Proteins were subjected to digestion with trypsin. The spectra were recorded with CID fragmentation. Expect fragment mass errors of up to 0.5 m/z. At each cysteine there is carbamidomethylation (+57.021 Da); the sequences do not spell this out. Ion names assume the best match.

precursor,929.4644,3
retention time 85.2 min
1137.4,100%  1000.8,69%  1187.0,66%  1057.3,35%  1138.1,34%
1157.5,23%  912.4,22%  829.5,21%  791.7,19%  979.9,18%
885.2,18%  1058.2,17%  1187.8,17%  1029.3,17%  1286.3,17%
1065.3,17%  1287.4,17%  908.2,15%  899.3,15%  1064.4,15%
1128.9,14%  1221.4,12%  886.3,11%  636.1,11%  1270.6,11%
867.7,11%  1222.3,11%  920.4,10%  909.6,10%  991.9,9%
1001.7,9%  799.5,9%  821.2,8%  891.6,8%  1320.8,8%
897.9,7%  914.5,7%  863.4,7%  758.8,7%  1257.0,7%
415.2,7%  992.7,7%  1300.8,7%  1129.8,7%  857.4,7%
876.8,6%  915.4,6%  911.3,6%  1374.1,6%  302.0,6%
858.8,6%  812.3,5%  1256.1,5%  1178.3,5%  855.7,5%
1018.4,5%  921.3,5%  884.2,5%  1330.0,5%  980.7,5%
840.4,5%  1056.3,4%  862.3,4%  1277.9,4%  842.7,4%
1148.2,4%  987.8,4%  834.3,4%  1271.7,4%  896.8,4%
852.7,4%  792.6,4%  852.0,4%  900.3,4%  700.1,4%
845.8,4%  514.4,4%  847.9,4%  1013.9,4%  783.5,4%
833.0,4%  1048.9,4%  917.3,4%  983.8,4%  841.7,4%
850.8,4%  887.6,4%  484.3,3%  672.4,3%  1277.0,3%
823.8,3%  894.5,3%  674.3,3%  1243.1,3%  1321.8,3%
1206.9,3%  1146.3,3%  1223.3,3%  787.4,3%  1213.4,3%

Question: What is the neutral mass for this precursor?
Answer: Taking the proton mass 1.00728 off the m/z and then multiplying by 3 gives 2785.371 Da.

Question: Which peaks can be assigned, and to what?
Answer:
302.0 → b3
415.2 → b4
514.4 → b5
636.1 → y11^2+
674.3 → b6
700.1 → y12^2+
787.4 → b7
791.7 → y21^3+
821.2 → y14^2+
867.7 → y23^3+
885.2 → y16^2+
891.6 → b17-18^2+ or y24^3+
920.4 → y17^2+
1000.8 → y18^2+
1018.4 → b9
1029.3 → b19^2+
1057.3 → y19^2+
1137.4 → y20^2+
1187.0 → y21^2+
1243.1 → y22^2+
1270.6 → y11
1271.7 → y11 isotope
1300.8 → y23^2+
1320.8 → b24^2+

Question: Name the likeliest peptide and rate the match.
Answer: DADIVCICAGANQKPGETRLELVEK (99%)